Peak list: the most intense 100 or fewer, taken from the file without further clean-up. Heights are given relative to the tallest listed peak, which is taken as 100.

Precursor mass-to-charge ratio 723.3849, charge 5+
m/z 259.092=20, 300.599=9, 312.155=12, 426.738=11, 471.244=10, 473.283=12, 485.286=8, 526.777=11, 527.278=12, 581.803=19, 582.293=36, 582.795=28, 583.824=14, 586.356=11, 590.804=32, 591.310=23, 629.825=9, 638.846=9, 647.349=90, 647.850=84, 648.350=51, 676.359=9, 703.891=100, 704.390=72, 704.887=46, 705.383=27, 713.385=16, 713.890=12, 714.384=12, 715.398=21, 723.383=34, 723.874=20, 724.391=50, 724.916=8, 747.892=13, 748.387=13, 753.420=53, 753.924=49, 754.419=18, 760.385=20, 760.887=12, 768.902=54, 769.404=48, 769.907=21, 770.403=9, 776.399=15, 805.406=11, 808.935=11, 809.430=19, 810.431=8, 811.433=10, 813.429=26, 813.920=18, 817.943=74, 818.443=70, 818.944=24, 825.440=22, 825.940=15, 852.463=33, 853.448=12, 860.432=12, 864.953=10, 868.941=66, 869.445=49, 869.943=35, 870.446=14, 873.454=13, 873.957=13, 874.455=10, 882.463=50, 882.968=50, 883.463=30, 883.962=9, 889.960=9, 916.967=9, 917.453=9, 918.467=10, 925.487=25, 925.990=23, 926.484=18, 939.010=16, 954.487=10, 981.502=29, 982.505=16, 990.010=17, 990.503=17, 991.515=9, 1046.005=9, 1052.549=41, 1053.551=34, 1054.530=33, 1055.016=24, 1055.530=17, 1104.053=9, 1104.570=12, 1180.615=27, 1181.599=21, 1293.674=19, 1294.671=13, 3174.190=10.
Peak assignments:
m/z 259.092: int EE
m/z 312.155: b6-NH3(2+)
m/z 426.738: y7(2+)
m/z 471.244: int LEEV
m/z 473.283: y4
m/z 526.777: y9(2+)
m/z 527.278: y9(2+) 13C
m/z 581.803: y10-H2O(2+)
m/z 582.293: y10-NH3(2+)
m/z 582.795: y10-NH3(2+) 13C
m/z 586.356: y5
m/z 590.804: y10(2+)
m/z 591.310: y10(2+) 13C
m/z 638.846: y11-NH3(2+)
m/z 647.349: y11(2+)
m/z 647.850: y11(2+) 13C
m/z 648.350: y11(2+) 13C2
m/z 703.891: y12(2+)
m/z 704.390: y12(2+) 13C
m/z 704.887: y12(2+) 13C2
m/z 705.383: y12(2+) 13C3
m/z 715.398: y6
m/z 723.383: prec(5+)
m/z 747.892: b13(2+)
m/z 748.387: b13(2+) 13C
m/z 753.420: y13(2+)
m/z 753.924: y13(2+) 13C
m/z 754.419: y13(2+) 13C2
m/z 776.399: b14(2+)
m/z 808.935: y14-H2O(2+)
m/z 809.430: y14-NH3(2+)
m/z 817.943: y14(2+)
m/z 818.443: y14(2+) 13C
m/z 818.944: y14(2+) 13C2
m/z 852.463: y7
m/z 860.432: b16-NH3(2+)
m/z 868.941: b16(2+)
m/z 869.445: b16(2+) 13C
m/z 869.943: b16(2+) 13C2
m/z 870.446: b16(2+) 13C3
m/z 873.454: y15-H2O(2+)
m/z 873.957: y15-H2O(2+) 13C
m/z 874.455: y15-H2O(2+) 13C2
m/z 882.463: y15(2+)
m/z 882.968: y15(2+) 13C
m/z 883.463: y15(2+) 13C2
m/z 883.962: y15(2+) 13C3
m/z 916.967: b17-NH3(2+)
m/z 925.487: b17(2+)
m/z 925.990: b17(2+) 13C
m/z 939.010: y16(2+)
m/z 981.502: y8
m/z 982.505: y8 13C
m/z 990.010: b18(2+)
m/z 990.503: b18(2+) 13C
m/z 1046.005: b19-NH3(2+)
m/z 1052.549: y9
m/z 1053.551: y9 13C
m/z 1054.530: b19(2+)
m/z 1104.053: b20(2+)
m/z 1180.615: y10
m/z 1293.674: y11
m/z 1294.671: y11 13C
Peptide: AEPDVKKLEDQLQGGQLEEVILQAEHELNLAR (99%)
Calculated monoisotopic mass: 3611.8795 Da; Precursor mass error: +2.4 ppm; Explained intensity: 75%; Protein's organism: Homo sapiens; Neutral mass: 3611.888 Da; Residues the ladder does not order: A1-Q13, G15-Q16, N29-R32

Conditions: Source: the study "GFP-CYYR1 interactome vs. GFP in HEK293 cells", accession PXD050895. The analysed material came from Homo sapiens. Experimental condition: strain: HEK293; material: cell lysate; extract: GFP-Trap affinity pull-down. Digestion: trypsin. Setup: Q Exactive HF-X, HCD.